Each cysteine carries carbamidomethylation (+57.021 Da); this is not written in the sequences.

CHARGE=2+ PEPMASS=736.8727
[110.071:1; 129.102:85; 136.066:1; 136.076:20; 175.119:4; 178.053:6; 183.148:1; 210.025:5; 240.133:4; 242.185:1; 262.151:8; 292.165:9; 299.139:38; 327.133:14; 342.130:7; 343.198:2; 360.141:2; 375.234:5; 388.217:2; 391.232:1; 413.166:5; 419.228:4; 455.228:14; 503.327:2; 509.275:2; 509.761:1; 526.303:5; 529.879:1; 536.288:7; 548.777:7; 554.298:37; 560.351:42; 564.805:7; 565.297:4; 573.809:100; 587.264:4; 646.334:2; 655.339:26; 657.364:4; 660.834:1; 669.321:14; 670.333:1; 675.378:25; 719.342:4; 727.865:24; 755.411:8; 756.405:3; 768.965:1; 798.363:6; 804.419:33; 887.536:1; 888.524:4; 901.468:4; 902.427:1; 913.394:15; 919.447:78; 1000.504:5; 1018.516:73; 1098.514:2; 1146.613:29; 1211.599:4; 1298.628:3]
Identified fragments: y(1) = 175.119, y(2) = 262.151, y(3) = 375.234, y(4) = 503.327, y(5) = 560.351, y(6) = 675.378, y(7) = 804.419, y(8) = 919.447, y(9) = 1018.516, y(9) 2+ = 509.761, y(10) = 1146.613, y(10) 2+ = 573.809, y(11) 2+ = 655.339, b(2) = 327.133, b(3) = 455.228, b(4) = 554.298, b(5) = 669.321, b(6) = 798.363, b(7) = 913.394, b(9) = 1098.514, b(10) = 1211.599, b(11) = 1298.628, y(6)-H2O = 657.364, y(8)-NH3 = 902.427, y(9)-H2O = 1000.504, y(10)-H2O 2+ = 564.805, y(10)-NH3 2+ = 565.297, y(11)-H2O 2+ = 646.334, b(4)-H2O = 536.288, a(2) = 299.139, a(4) = 526.303, precursor-H2O 2+ = 727.865, int KI = 242.185, int YK = 292.165, int KVD = 343.198, int YKV = 391.232, immonium Y = 136.076
Candidates, best first:
  YYKVDEN[Deamidated]GKISR [0.99]
Chemical formula: C65H101N17O22; Precursor error: +0.1 ppm; Intensity explained: 80%; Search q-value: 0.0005; Source protein: Ubiquitin-ribosomal protein eS31 fusion protein (RPS27A, P62979); Residues: 105-116; Taxon: Homo sapiens; Observed mass: 1471.731 Da; Order not fixed by the main ion series: none

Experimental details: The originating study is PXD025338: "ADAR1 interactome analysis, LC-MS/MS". Species sampled: Homo sapiens. The sample: strain: HEK-293T; material: cells. The digestion used trypsin. Measured on Q Exactive (HCD).